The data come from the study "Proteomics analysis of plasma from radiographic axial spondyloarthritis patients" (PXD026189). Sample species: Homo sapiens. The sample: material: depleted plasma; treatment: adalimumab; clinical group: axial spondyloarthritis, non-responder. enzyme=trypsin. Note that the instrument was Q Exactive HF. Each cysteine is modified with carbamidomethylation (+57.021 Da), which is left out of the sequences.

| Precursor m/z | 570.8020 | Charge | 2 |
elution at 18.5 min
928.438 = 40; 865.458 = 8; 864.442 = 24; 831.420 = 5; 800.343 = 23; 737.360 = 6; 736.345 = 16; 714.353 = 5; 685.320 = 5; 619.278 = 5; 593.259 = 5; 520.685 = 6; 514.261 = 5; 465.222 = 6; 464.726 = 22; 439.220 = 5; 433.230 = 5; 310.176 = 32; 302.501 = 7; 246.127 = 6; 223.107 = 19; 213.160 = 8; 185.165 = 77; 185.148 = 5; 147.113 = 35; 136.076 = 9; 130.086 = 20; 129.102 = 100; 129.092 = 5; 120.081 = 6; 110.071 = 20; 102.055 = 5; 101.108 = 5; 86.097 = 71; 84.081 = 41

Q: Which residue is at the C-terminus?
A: The residue is lysine (K).

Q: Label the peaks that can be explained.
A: [(84.081, "imm. K-17"), (86.097, "imm. L/I"), (101.108, "imm. K"), (102.055, "imm. E"), (129.102, "y1-18"), (130.086, "y1-17"), (136.076, "imm. Y"), (147.113, "y1"), (185.165, "a2"), (213.160, "b2"), (310.176, "y2"), (439.220, "y3"), (464.726, "y7(2+)"), (514.261, "y8(2+)"), (685.320, "y5"), (800.343, "y6"), (831.420, "b7"), (864.442, "y7-64"), (928.438, "y7")]

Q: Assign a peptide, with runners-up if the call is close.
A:
1) LVKDM(+15.99)VEYK, 0.99

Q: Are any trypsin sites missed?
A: No cut occurred after K3, so the count is 1.

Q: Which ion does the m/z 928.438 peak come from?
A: The signal at m/z 928.438 is annotated y7: the last 7 residues (KDMVEYK), charge 1+.

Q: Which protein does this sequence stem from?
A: Afamin (AFM, P43652), residues 66 to 74.

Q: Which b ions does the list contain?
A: b2 and b7.